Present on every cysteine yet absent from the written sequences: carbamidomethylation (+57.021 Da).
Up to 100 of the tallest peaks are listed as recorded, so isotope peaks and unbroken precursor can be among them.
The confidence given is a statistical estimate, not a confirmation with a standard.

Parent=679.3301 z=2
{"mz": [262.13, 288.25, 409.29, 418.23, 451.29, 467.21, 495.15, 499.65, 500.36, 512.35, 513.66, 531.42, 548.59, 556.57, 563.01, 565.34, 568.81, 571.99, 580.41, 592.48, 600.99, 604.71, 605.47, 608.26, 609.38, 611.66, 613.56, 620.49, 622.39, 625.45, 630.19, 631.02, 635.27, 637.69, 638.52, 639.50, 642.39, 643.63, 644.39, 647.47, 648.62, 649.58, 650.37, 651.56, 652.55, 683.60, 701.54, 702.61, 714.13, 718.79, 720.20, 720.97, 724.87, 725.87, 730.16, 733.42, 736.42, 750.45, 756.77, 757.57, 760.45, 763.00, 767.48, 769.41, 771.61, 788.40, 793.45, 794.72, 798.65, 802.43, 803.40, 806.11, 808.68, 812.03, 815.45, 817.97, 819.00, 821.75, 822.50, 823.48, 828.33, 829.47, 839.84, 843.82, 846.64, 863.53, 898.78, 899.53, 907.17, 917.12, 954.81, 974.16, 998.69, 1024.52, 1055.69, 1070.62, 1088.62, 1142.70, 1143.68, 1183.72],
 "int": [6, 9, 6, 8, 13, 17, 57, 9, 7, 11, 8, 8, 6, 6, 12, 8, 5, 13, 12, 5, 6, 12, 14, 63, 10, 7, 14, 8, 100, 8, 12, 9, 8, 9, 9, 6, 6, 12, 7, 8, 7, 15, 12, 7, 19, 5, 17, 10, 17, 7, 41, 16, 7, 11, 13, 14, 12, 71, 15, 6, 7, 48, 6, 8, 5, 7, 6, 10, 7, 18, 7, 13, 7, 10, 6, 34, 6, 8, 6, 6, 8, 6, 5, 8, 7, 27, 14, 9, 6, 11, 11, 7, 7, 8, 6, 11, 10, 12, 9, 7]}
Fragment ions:
288.25 y_2
451.29 y_3
467.21 a_4
495.15 b_4
565.34 y_4
608.26 b_5
609.38 b_5 iso1
622.39 y_5
733.42 y_6-NH3
736.42 b_6
750.45 y_6
793.45 b_7
863.53 y_7
1070.62 b_9
1183.72 b_10
ID: (pyro)-QGYYLQGNYLR
Estimated confidence: 0.99
Alternative assignments: -
Formula: C63H88N16O18
Monoisotopic mass: 1356.6463 Da
Precursor mass error: -0.4 ppm
Intensity explained: 33%
Bond coverage: 7 of 10
Measured neutral mass: 1356.646 Da

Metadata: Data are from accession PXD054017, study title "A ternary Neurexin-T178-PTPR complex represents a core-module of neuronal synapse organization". The study's record names Mus musculus and Rattus norvegicus. Recorded for this sample: material: brain membrane fraction; genotype: NRX3 knockout; treatment: affinity purification with anti-NRX3; method: Orbitrap Elite, CID top10. Enzyme: trypsin. The fragmentation method was CID. MS2 resolution: low (0.5 m/z tolerance).